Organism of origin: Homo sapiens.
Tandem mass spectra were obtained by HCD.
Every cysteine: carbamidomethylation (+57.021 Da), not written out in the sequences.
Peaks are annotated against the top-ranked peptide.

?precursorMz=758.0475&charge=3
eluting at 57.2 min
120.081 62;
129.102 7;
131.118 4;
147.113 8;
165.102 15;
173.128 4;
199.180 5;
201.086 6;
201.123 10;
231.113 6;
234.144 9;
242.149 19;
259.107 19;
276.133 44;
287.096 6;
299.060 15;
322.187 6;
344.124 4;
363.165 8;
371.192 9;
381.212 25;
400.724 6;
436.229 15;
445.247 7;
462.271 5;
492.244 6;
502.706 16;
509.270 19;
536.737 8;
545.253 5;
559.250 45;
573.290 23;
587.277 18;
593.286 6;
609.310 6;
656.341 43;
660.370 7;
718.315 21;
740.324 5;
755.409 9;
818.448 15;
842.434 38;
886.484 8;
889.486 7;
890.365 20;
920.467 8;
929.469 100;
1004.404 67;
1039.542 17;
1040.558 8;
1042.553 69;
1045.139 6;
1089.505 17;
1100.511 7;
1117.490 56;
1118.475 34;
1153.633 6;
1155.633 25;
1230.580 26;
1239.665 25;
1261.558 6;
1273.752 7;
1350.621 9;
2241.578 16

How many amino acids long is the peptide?
20 amino acid residues.

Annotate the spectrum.
| m/z | ion |
|---|---|
| 120.081 | imm F |
| 129.102 | y1-H2O+ |
| 147.113 | y1+ |
| 173.128 | internal LS-CO |
| 201.123 | internal LS |
| 231.113 | internal VM |
| 234.144 | y2+ |
| 276.133 | internal FQ |
| 287.096 | internal GDN |
| 363.165 | internal QFS |
| 381.212 | y3+ |
| 492.244 | y4-NH3+ |
| 502.706 | b9++ |
| 509.270 | y4+ |
| 559.250 | b10++ |
| 587.277 | b5+ |
| 656.341 | y5+ |
| 718.315 | b6+ |
| 755.409 | y6+ |
| 842.434 | y7+ |
| 890.365 | b8+ |
| 929.469 | y8+ |
| 1004.404 | b9+ |
| 1042.553 | y9+ |
| 1117.490 | b10+ |
| 1155.633 | y10+ |
| 1230.580 | b11+ |

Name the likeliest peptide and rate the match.
SRDEVMGDNLLLSSVFQFSK
Match confidence: 99%

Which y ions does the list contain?
y1, y2, y3, y4, y5, y6, y7, y8, y9 and y10.

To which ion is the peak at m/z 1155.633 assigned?
The ion y10+ accounts for m/z 1155.633: the last 10 residues (LLSSVFQFSK), charge 1+.

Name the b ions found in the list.
b5, b6, b8, b9, b10 and b11.